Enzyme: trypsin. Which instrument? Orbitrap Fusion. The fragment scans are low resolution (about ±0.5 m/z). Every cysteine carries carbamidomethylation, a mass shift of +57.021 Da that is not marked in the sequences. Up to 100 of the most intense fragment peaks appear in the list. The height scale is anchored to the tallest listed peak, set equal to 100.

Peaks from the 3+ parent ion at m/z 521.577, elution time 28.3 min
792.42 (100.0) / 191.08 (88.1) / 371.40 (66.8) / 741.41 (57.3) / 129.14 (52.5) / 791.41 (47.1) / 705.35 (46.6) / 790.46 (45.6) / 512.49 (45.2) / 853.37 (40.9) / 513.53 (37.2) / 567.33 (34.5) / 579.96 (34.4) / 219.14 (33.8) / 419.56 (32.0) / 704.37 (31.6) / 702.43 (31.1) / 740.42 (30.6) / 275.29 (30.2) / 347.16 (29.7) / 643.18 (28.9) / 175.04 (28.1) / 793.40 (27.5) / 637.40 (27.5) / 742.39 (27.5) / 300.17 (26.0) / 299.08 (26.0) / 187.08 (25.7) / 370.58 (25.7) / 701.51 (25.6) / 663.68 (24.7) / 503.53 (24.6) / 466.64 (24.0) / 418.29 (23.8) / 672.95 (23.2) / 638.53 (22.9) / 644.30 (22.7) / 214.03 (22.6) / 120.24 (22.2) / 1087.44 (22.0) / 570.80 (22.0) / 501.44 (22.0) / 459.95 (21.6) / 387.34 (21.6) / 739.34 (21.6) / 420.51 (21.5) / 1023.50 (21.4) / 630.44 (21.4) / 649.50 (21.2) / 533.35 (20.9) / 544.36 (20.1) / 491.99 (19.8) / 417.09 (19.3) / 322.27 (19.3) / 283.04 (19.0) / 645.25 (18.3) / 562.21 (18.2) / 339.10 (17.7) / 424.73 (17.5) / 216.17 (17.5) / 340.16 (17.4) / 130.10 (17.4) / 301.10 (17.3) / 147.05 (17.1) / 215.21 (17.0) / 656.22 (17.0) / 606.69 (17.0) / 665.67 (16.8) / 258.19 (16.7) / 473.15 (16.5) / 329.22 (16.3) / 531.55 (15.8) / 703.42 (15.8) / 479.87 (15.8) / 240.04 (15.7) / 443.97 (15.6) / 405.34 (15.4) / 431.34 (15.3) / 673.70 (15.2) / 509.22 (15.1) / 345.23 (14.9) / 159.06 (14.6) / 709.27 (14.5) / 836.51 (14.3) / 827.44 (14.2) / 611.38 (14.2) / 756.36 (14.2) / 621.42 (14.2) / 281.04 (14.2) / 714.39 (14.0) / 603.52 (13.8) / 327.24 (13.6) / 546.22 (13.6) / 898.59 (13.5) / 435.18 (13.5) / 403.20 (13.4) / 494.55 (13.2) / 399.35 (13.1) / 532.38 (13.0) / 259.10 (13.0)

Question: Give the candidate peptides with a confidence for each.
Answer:
1) AFADASM[Oxidation]NTAYEKK (0.99)

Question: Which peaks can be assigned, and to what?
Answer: 191.08 a2; 129.14 y1-H2O; 853.37 y7; 567.33 y4; 579.96 y10^2; 219.14 b2; 275.29 y2; 637.40 y11^2; 672.95 y12^2; 120.24 Imm-F; 1087.44 y9; 739.34 y6; 544.36 y9^2; 147.05 y1